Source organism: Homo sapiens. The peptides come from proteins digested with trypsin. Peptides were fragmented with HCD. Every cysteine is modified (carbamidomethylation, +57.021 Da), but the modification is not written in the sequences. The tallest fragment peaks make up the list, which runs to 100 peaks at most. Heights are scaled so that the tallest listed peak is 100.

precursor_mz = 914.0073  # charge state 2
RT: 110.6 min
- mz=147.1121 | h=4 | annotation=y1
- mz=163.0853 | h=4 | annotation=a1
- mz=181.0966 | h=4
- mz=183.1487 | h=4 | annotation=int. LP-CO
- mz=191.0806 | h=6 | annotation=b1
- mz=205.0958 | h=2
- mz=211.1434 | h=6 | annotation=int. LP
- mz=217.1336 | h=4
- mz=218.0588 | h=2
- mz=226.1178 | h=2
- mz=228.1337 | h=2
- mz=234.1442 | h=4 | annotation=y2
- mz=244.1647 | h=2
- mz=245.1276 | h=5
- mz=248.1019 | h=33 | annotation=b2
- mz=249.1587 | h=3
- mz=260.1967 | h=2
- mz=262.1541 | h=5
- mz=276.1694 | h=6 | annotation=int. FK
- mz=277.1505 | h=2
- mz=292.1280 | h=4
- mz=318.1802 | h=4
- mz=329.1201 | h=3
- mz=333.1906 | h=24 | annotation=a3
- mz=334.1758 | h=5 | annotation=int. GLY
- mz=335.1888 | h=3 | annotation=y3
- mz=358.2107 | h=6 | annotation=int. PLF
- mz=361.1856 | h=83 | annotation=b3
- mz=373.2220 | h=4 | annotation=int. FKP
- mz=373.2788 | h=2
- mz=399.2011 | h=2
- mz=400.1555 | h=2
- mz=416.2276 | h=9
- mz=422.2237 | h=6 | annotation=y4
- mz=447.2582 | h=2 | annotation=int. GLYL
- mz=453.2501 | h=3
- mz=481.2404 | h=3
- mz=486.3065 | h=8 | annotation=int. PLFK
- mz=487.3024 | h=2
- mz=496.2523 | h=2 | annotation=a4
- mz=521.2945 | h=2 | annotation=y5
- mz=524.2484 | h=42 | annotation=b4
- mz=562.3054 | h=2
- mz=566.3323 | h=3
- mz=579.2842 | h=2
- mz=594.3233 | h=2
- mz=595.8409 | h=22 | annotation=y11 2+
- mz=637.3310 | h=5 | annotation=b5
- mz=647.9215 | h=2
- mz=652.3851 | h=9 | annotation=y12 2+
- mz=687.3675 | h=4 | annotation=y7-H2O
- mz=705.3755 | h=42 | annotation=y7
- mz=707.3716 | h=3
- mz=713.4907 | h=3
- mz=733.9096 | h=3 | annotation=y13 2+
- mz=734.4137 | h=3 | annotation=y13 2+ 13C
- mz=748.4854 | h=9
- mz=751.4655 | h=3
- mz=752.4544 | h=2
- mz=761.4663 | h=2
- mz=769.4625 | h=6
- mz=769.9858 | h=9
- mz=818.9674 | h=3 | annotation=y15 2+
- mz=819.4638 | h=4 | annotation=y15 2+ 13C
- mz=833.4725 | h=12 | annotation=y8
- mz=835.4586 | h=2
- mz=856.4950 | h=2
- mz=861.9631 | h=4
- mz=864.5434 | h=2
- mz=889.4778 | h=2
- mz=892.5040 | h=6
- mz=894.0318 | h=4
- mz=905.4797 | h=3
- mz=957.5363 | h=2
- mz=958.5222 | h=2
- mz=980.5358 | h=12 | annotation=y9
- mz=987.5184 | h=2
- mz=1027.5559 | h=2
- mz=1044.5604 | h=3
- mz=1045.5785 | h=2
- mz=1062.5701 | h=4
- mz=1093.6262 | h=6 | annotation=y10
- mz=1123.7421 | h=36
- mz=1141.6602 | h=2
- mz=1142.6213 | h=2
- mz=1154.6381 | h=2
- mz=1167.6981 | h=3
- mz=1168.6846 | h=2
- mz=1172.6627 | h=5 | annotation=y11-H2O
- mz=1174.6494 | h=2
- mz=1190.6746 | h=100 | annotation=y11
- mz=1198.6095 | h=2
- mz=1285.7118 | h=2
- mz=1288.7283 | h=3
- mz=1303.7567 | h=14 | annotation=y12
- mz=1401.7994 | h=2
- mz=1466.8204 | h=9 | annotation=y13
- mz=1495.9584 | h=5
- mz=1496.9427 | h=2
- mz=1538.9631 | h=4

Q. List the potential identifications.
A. [Carbamyl]-FGLYLPLFKPSVSTSK (firm, 99%)

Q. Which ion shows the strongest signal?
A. That peak, m/z 1190.6746, is y11: the last 11 residues (PLFKPSVSTSK), charge 1+.

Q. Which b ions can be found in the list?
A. b1, b2, b3, b4 and b5.

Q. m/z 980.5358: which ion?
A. The ion y9 accounts for m/z 980.5358: the last 9 residues (FKPSVSTSK), charge 1+.

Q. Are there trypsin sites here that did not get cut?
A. None.